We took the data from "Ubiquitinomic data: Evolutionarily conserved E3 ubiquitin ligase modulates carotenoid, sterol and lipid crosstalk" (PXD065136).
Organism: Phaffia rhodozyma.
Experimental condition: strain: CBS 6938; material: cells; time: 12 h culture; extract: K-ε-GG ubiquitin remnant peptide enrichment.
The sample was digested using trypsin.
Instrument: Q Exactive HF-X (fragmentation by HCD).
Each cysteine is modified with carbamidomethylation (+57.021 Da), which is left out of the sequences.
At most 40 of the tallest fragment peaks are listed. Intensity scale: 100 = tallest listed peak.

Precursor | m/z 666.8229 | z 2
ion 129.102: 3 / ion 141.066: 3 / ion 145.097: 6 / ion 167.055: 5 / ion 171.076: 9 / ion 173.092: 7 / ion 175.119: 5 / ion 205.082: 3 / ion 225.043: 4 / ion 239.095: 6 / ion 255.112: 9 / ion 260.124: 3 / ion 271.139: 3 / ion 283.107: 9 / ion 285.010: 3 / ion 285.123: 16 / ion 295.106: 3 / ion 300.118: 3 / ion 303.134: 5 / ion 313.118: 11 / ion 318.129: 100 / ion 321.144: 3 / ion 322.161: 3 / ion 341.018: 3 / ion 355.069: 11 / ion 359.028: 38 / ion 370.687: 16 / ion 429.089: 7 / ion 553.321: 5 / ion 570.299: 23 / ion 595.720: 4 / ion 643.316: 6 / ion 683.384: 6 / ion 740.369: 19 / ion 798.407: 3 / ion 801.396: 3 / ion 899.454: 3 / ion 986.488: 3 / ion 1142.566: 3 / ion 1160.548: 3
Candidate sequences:
1. TASSSTDIPSNPR, probability 0.99
Modified residues: none
Molecular formula: C53H89N17O23
Matched intensity: 17%
Protein: Prefoldin subunit 3 (A0A0F7ST47)
Order taken from the database: T1-A2, P9-P12
Peak identities: 175.119: y1 +R | 570.299: y5 | 683.384: y6 +I | 798.407: y7 +D | 899.454: y8 +T | 986.488: y9 +S | 1160.548: y11 +SS | 173.092: b2 +TA | 260.124: b3 +S | 145.097: a2